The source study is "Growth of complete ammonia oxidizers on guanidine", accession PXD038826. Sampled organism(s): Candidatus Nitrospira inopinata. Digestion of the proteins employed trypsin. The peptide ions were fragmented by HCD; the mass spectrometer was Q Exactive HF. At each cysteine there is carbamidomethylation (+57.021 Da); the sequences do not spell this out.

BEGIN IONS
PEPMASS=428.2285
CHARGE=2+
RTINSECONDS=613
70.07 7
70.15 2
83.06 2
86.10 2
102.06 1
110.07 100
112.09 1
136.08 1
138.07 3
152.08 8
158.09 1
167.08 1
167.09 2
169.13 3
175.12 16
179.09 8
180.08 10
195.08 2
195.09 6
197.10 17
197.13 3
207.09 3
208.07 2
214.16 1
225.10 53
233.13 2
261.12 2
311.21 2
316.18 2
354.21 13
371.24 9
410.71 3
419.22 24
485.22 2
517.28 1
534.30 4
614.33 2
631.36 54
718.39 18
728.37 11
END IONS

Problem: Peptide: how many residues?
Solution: It contains 7 residues.

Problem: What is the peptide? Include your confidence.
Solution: HSPYPVR (prob. 99%)

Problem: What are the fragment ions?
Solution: imm P (70.07), imm H (110.07), imm R-NH3 (112.09), imm Y (136.08), y1-NH3 (158.09), int. PV-CO (169.13), y1 (175.12), a2 (197.10), int. PV (197.13), b2-H2O (207.09), b2 (225.10), int. PY-CO (233.13), int. PY (261.12), y5^2+ (316.18), y3-NH3 (354.21), y3 (371.24), p-H2O^2+ (419.22), b4 (485.22), y4-NH3 (517.28), y4 (534.30), y5-NH3 (614.33), y5 (631.36), y6 (718.39)

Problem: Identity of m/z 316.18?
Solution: Ion y5^2+ is the peak at m/z 316.18: the last 5 residues (PYPVR), charge 2+.

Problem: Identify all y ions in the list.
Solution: y1, y3, y4, y5 and y6.

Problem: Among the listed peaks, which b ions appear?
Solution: b2 and b4.

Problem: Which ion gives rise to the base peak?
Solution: You are looking at imm H at m/z 110.07, which corresponds to the immonium ion of histidine.